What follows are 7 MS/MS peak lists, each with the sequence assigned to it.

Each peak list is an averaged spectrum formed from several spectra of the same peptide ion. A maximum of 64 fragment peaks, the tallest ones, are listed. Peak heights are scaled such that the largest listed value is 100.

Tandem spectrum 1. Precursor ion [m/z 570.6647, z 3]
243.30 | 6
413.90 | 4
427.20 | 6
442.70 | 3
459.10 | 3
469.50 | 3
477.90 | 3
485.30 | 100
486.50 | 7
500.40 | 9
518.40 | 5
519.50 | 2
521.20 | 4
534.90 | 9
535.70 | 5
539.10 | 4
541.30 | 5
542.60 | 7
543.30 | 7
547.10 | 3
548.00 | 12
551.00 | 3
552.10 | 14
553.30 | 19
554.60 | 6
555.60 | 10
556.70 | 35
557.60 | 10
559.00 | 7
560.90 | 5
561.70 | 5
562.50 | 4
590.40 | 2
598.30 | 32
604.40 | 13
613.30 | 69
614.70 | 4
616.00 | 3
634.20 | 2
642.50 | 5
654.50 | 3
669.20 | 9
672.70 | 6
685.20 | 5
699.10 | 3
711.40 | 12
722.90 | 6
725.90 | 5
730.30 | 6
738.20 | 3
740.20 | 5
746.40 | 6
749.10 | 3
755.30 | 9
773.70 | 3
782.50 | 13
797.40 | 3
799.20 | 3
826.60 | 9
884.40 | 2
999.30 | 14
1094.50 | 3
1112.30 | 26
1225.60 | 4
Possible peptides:
1. VTILNGASQDLIPQLK (0.99)
Chemical formula: C76H132N20O24
Intensity explained: 65%
Bonds covered: 11 of 15
Residues whose order the peaks leave open: V1-T2, G6-A7, P13-Q14
Labelled peaks: [(427.20, "b4"), (442.70, "b9²⁺"), (477.90, "y8²⁺"), (485.30, "y4"), (500.40, "b10²⁺"), (521.20, "y9²⁺"), (541.30, "b5"), (548.00, "b11-H2O²⁺ or y10-H2O²⁺"), (556.70, "y10²⁺ or b11²⁺"), (598.30, "y5 or b6"), (604.40, "b12-H2O²⁺"), (613.30, "b12²⁺"), (642.50, "y12²⁺"), (669.20, "b7"), (699.10, "y13²⁺"), (711.40, "y6"), (725.90, "b14²⁺"), (755.30, "y14²⁺"), (782.50, "b15²⁺"), (826.60, "y7"), (884.40, "b9"), (999.30, "b10"), (1112.30, "y10 or b11"), (1225.60, "b12")]

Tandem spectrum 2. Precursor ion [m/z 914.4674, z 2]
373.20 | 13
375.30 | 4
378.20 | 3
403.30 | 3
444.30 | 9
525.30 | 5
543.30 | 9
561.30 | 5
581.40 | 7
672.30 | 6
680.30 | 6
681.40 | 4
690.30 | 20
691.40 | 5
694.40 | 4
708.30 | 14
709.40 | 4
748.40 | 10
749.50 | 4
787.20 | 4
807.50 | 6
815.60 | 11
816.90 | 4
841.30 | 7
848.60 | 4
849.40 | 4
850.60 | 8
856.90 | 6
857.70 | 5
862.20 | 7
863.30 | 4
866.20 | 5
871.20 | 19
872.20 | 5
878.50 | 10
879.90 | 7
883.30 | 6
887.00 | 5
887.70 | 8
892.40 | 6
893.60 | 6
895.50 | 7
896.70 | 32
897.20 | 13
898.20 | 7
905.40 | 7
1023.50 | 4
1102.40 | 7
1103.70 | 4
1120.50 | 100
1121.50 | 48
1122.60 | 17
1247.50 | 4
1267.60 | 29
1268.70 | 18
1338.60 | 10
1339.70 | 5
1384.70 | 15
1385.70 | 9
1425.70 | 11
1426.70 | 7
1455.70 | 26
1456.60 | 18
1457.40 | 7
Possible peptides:
1. PTGFSAFPSELLHAPEK (0.99)
Chemical formula: C85H126N20O25
Intensity explained: 64%
Bonds covered: 12 of 16
Residues whose order the peaks leave open: P1-T2, G3-F4, P15-K17
Labelled peaks: [(373.20, "y3"), (375.30, "a4"), (403.30, "b4"), (444.30, "y4"), (543.30, "b6-H2O"), (561.30, "b6"), (581.40, "y5"), (680.30, "a7"), (690.30, "b7-H2O"), (691.40, "b7-H2O iso1"), (694.40, "y6"), (708.30, "b7"), (709.40, "b7 iso1"), (807.50, "y7"), (815.60, "y15²⁺"), (892.40, "b9"), (905.40, "precursor-H2O²⁺"), (1023.50, "y9"), (1120.50, "y10"), (1121.50, "y10 iso1"), (1247.50, "b12"), (1267.60, "y11"), (1268.70, "y11 iso1"), (1338.60, "y12"), (1339.70, "y12 iso1"), (1384.70, "b13"), (1385.70, "b13 iso1"), (1425.70, "y13"), (1426.70, "y13 iso1"), (1455.70, "b14"), (1456.60, "b14 iso1")]

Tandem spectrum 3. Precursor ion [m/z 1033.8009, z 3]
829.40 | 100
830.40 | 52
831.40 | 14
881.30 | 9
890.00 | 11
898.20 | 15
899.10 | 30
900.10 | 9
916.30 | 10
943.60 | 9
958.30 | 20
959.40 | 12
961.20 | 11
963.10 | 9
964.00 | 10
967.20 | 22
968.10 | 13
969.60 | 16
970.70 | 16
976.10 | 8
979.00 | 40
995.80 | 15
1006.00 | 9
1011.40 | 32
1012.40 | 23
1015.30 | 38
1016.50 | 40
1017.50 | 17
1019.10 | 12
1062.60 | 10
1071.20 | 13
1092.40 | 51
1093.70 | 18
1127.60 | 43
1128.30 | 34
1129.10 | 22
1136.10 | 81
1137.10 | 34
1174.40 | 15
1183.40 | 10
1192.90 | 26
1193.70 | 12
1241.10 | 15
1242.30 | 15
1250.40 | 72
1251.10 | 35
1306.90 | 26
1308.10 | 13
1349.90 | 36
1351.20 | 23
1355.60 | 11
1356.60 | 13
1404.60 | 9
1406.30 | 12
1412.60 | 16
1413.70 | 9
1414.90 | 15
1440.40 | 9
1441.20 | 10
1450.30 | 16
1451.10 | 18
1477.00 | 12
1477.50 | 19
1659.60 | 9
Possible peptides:
1. SLAESIDEALNC[+57.0215]HPSGPM[+15.9949]SEEPGSAQLEK (0.99)
Chemical formula: C127H203N35O51S2
Intensity explained: 49%
Bonds covered: 15 of 28
Residues whose order the peaks leave open: S1-L2, L10-N11, P14-M18, S19-E20, P22-E28
Labelled peaks: [(829.40, "y8"), (890.00, "b17²⁺ or y17-H2O²⁺"), (899.10, "y17²⁺"), (916.30, "b9"), (958.30, "y9"), (959.40, "y9 iso1"), (979.00, "y18²⁺"), (1011.40, "b10-H2O"), (1012.40, "b10-H2O iso1"), (1092.40, "y20²⁺"), (1128.30, "y21²⁺"), (1136.10, "b21²⁺"), (1174.40, "y11"), (1192.90, "y22²⁺"), (1250.40, "y23²⁺"), (1306.90, "y24²⁺"), (1349.90, "y25²⁺"), (1412.60, "b27²⁺ or a13"), (1414.90, "y26²⁺"), (1450.30, "y27²⁺"), (1477.50, "b28²⁺"), (1659.60, "y16")]

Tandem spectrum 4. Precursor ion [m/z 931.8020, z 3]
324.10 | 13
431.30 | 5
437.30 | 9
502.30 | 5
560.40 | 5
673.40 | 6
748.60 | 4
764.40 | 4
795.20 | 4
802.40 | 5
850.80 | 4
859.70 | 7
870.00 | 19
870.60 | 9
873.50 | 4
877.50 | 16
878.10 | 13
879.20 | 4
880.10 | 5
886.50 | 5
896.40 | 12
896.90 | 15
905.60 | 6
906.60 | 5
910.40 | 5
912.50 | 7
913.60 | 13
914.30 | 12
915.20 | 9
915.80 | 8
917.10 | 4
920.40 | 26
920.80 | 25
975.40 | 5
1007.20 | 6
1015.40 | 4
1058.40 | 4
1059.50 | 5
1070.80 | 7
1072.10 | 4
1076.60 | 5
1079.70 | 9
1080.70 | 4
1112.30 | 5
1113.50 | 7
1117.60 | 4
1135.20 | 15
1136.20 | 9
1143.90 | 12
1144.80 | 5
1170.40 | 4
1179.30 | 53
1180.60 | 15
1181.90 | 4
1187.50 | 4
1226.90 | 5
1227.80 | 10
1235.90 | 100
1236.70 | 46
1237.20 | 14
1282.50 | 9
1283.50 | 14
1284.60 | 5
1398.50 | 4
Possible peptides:
1. WHLAQQQAIQTTEAEKQELEQQR (0.99)
Chemical formula: C119H189N37O41
Intensity explained: 41%
Bonds covered: 12 of 22
Residues whose order the peaks leave open: Q7-A8, Q10-Q17, Q21-R23
Labelled peaks: [(324.10, "b2"), (431.30, "y3"), (437.30, "b3"), (560.40, "y4"), (673.40, "y5"), (764.40, "b6"), (802.40, "y6"), (870.00, "y22³⁺"), (912.50, "y7-H2O"), (915.80, "y15²⁺"), (1059.50, "b9-NH3"), (1076.60, "b9"), (1079.70, "y18²⁺"), (1117.60, "b19²⁺"), (1143.90, "y19²⁺"), (1179.30, "y20²⁺"), (1235.90, "y21²⁺"), (1237.20, "b21-H2O²⁺")]

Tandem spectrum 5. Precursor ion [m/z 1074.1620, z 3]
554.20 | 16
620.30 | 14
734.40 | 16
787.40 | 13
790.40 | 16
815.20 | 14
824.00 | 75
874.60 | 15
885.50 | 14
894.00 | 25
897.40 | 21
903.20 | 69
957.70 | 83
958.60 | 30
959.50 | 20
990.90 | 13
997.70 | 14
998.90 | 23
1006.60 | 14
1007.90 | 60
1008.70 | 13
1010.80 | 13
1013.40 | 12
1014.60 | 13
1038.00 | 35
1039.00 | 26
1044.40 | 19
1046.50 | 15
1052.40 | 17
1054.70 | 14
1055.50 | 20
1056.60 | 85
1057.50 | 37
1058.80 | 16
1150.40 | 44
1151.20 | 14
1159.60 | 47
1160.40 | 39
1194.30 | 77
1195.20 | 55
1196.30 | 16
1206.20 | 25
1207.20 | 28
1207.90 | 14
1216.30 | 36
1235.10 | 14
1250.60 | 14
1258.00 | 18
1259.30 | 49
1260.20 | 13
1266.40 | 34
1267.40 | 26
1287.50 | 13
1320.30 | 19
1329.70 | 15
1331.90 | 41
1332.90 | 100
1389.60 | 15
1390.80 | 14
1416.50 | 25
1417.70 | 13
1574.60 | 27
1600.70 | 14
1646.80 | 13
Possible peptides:
1. TAGYGINILGMDPLGTPFDNEFYNGLC[+57.0215]DR (0.90)
Chemical formula: C142H210N36O46S2
Intensity explained: 26%
Bonds covered: 10 of 28
Residues whose order the peaks leave open: T1-I8, G10-D12, P13-L14, P17-D19, N20-E21, Y23-N24, G25-R29
Labelled peaks: [(620.30, "y5"), (790.40, "b8"), (874.60, "y14²⁺"), (897.40, "y7"), (903.20, "b9 or y15²⁺"), (998.90, "y17-H2O²⁺"), (1007.90, "y17²⁺"), (1044.40, "y8"), (1159.60, "y20²⁺"), (1206.20, "b12"), (1216.30, "y21²⁺"), (1235.10, "b23-H2O²⁺"), (1287.50, "y10"), (1329.70, "b25²⁺ or y23²⁺"), (1416.50, "b14"), (1417.70, "b14 iso1"), (1574.60, "b16")]

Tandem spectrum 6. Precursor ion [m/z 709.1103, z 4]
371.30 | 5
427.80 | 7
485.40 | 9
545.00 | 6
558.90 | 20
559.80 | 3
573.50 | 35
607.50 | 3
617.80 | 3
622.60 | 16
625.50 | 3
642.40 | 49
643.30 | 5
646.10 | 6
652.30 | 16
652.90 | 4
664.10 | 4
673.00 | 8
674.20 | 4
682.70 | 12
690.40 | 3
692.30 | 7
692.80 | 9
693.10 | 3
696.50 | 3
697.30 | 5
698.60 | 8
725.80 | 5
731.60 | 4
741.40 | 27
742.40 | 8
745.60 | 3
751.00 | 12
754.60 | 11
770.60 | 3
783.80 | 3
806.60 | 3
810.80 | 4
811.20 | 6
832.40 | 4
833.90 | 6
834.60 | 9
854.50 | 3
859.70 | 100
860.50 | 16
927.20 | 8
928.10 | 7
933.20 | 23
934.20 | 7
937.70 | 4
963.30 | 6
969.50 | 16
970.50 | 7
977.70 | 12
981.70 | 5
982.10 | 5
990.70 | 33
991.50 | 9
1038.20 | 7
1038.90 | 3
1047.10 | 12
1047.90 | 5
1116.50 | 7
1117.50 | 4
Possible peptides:
1. RAEDGIVLDFPLYPTFPQDFHEVK (0.90)
Chemical formula: C133H193N31O38
Intensity explained: 61%
Bonds covered: 7 of 23
Residues whose order the peaks leave open: R1-I6, P11-L12, P14-K24
Labelled peaks: [(485.40, "b9²⁺"), (558.90, "b10²⁺"), (573.50, "y14³⁺"), (622.60, "y15³⁺"), (642.40, "b6"), (643.30, "b6 iso1"), (673.00, "y11²⁺"), (698.60, "y17³⁺"), (741.40, "b7"), (742.40, "b7 iso1"), (754.60, "y12²⁺"), (854.50, "b8"), (859.70, "y14²⁺"), (933.20, "y15²⁺"), (969.50, "b9"), (970.50, "b9 iso1"), (990.70, "y16²⁺"), (1047.10, "y17²⁺"), (1116.50, "b10"), (1117.50, "b10 iso1")]

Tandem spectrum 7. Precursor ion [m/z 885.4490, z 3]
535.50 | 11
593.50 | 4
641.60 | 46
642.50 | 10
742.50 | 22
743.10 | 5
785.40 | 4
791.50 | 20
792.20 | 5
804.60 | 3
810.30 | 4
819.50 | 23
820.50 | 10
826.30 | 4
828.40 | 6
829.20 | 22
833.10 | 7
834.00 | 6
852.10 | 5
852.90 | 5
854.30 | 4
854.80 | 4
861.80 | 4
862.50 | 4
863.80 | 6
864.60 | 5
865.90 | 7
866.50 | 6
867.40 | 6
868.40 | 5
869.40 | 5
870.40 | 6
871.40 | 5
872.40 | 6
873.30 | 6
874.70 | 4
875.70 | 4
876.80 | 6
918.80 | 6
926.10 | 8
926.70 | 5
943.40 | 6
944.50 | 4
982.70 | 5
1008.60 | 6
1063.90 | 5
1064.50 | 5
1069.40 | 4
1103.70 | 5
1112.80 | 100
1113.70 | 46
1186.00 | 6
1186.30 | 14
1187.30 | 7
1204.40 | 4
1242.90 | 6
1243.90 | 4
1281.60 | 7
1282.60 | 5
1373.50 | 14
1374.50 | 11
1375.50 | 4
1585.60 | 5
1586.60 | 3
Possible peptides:
1. VALFPYLSVHMDPDIHPEPTTFK (0.99)
Chemical formula: C125H184N28O34S
Intensity explained: 57%
Bonds covered: 10 of 22
Residues whose order the peaks leave open: V1-A2, S8-V9, H10-D12, P13-D14, I15-H16, P17-K23
Labelled peaks: [(535.50, "y9²⁺"), (641.60, "y11²⁺"), (742.50, "y19³⁺"), (791.50, "y20³⁺"), (804.60, "b7"), (819.50, "y7"), (820.50, "y7 iso1"), (829.20, "y21³⁺"), (833.10, "y14²⁺"), (926.10, "y16²⁺"), (982.70, "y17²⁺"), (1063.90, "y18²⁺"), (1069.40, "y9"), (1112.80, "y19²⁺"), (1186.30, "y20²⁺"), (1281.60, "y11"), (1282.60, "y11 iso1"), (1373.50, "b12"), (1374.50, "b12 iso1"), (1585.60, "b14"), (1586.60, "b14 iso1")]

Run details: Sample from Rattus norvegicus. Spectra were acquired by CID fragmentation. Low-resolution MS/MS; allow 0.5 m/z on fragment masses.